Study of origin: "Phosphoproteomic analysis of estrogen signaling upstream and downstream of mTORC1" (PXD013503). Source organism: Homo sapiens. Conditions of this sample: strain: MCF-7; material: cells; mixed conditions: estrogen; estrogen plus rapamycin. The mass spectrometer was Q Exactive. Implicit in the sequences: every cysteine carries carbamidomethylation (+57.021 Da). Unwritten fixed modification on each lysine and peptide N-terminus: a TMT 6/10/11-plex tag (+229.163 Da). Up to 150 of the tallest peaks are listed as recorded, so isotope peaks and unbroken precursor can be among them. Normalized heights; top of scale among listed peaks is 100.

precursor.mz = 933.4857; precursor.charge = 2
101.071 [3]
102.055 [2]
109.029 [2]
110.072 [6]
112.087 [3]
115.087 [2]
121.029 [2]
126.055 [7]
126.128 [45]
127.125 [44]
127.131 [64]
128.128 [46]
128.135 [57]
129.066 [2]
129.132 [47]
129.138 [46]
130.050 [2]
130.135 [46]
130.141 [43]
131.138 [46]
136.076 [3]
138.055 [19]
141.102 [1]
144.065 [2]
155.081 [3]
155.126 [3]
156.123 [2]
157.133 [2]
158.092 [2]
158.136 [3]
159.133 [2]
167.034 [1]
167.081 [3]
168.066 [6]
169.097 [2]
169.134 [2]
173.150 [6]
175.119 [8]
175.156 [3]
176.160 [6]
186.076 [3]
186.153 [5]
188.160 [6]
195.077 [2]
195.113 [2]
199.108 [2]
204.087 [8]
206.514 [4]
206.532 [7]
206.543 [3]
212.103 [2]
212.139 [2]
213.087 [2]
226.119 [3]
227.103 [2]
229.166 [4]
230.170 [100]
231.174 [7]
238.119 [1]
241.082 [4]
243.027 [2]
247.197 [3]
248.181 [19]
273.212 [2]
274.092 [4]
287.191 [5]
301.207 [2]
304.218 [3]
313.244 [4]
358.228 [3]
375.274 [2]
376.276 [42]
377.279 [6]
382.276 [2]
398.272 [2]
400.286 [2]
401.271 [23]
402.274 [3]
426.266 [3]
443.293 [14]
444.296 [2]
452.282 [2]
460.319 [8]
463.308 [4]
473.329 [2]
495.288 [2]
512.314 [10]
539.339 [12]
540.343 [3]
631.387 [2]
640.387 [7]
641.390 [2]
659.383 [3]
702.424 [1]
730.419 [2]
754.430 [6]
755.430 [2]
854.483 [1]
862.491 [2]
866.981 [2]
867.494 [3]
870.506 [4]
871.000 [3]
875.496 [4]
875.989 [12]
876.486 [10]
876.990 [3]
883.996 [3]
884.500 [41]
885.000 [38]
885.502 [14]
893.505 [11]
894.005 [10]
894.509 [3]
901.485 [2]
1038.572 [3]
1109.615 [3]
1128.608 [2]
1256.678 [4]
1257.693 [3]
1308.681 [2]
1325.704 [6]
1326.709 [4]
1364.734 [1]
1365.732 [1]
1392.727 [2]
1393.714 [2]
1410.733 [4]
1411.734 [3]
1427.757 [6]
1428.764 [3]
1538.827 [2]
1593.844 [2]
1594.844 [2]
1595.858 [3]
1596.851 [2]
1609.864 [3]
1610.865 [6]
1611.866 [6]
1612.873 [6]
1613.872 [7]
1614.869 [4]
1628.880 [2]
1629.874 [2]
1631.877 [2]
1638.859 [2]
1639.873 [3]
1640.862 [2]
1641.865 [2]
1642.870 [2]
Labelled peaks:
- 230.170: intact tag
- 127.131: tag reporter
- 128.135: tag reporter
- 129.132: tag reporter
- 129.138: tag reporter
- 128.128: tag reporter
- 131.138: tag reporter
- 130.135: tag reporter
- 126.128: tag reporter
- 127.125: tag reporter
- 130.141: tag reporter
- 376.276: y1
- 884.500: prec-H3PO4^2+
- 885.000: prec-H3PO4^2+ M+1
- 885.502: prec-H3PO4^2+ M+2
- 443.293: b2
- 539.339: y2
- 512.314: b3-H3PO4
- 640.387: y3
- 231.174: intact tag M+1
- 377.279: y1 M+1
- 1325.704: y10-H3PO4
- 754.430: y4
- 287.191: b1
- 1326.709: y10-H3PO4 M+1
- 1256.678: y9
- 136.076: imm. Y
- 426.266: b2-NH3
- 1257.693: y9 M+1
- 659.383: b4-H3PO4
- 540.343: y2 M+1
- 112.087: imm. R-NH3
- 1109.615: y8
- 1038.572: y7
- 1393.714: b11-H3PO4 M+1
- 444.296: b2 M+1
- 1128.608: b9-H3PO4
- 901.485: b7-H3PO4
- 1392.727: b11-H3PO4
- 730.419: b5-H3PO4
- 641.390: y3 M+1
- 755.430: y4 M+1
Sequence: GRS[Phospho]FAGNLNTYK
Chance of being right: 99%
Monoisotopic mass: 1864.9602 Da; Intensity explained: 67%; Backbone bonds with an ion: 9 of 11; Protein: ATP-dependent 6-phosphofructokinase, platelet type (PFKP, Q01813); Position in protein: 384-395; Species: Homo sapiens; Observed mass: 1864.957 Da; Residues the ladder does not order: G6-L8